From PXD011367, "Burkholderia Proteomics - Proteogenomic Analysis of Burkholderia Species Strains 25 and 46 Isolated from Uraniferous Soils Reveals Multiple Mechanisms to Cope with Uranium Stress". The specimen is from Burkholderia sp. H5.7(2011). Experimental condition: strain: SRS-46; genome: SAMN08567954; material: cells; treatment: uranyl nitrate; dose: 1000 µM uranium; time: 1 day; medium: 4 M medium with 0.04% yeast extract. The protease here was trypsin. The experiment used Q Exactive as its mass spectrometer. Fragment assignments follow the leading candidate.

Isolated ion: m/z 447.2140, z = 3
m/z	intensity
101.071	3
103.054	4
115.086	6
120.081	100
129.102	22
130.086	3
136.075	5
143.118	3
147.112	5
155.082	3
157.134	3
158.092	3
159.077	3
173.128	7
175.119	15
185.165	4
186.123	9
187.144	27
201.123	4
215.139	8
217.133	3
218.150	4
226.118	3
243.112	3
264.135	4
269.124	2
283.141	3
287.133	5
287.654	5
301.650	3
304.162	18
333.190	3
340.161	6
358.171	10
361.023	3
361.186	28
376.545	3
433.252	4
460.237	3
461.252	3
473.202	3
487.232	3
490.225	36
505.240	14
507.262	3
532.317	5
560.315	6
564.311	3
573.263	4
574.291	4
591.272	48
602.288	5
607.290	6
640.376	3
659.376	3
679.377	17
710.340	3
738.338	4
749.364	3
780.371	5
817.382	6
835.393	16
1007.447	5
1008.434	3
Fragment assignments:
mz,ion
120.081,imm(F)
158.092,y1-NH3
159.077,internal TG
175.119,y1
186.123,internal GK
287.133,y2-NH3
301.650,b5^2
304.162,y2
333.190,b3
358.171,internal GKD(cam)
473.202,y4-NH3
487.232,b4-H2O
490.225,y4
505.240,b4
573.263,y5-H2O
591.272,y5
602.288,b5
738.338,y6
749.364,b6
817.382,y7-H2O
835.393,y7
1007.447,y8
Possible identities:
- FGKD(cam)PFTGEER, more likely than not
- (cam)-FGKDPFTGEER, less likely